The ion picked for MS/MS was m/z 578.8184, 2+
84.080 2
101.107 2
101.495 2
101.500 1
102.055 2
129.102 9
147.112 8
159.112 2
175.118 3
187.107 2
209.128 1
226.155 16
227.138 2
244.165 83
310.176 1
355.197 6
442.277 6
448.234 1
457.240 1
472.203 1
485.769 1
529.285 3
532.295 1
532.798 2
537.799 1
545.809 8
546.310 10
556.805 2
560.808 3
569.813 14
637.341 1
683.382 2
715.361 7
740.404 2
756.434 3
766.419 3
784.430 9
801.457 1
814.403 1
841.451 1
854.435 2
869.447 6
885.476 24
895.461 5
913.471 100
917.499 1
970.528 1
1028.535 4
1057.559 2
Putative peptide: VSVRPSGTEPK, probability 99%
Chemical formula: C49H85N15O17
Mass error: -2.2 ppm
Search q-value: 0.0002
Annotation:
imm. K-NH3	84.080
imm. K	101.107
imm. E	102.055
y1-H2O	129.102
y1	147.112
a2	159.112
b2	187.107
y2-H2O	226.155
y2-NH3	227.138
y2	244.165
y3-H2O	355.197
b4	442.277
b9-H2O^2+	448.234
b9^2+	457.240
int PSGTE	472.203
y9^2+	485.769
y10^2+	529.285
p-H2O^2+	569.813
b7	683.382
y7	715.361
a8	756.434
b8-H2O	766.419
b8	784.430
y8-NH3	854.435
a9	885.476
b9-H2O	895.461
b9	913.471
y9	970.528
y10	1057.559

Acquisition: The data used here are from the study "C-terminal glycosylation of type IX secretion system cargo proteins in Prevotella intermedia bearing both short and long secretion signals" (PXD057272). The biological material was derived from Prevotella intermedia ATCC 25611 = DSM 20706. Recorded for this sample: strain: ATCC 25611; medium: brain-heart infusion and tryptic soy broth with hemin, vitamin K and cysteine; time: 24 h growth. The peptides come from proteins digested with trypsin. Acquired on Orbitrap Fusion Lumos with HCD.